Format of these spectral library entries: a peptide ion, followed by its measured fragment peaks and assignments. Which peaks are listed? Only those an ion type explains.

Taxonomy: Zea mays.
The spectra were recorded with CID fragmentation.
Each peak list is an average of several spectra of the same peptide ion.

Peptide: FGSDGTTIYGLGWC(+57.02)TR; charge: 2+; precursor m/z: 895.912
276.163 7 y(2)
407.151 13 b(4)
436.192 17 y(3)
498.213 4 y(8)-17^2
537.221 8 a(6)
547.206 20 b(6)-18
565.219 10 b(6)
622.265 15 y(4)
648.255 23 b(7)-18
666.264 20 b(7)
667.277 9 b(7) isotope
679.287 73 y(5)
751.352 12 a(8)
761.334 39 b(8)-18
779.346 28 b(8)
792.371 24 y(6)
793.855 6 y(14)^2
794.355 8 y(14)^2 isotope
849.394 100 y(7)
886.896 31 precursor-18^2
887.394 36 precursor-17^2
914.421 10 a(9)
924.389 11 b(9)-18
942.408 12 b(9)
981.423 10 b(10)-18
999.419 7 b(10)
1012.455 87 y(8)
1112.510 17 b(11)
1125.541 17 y(9)
1226.587 16 y(10)
1384.648 8 y(12)
Reliability: 99%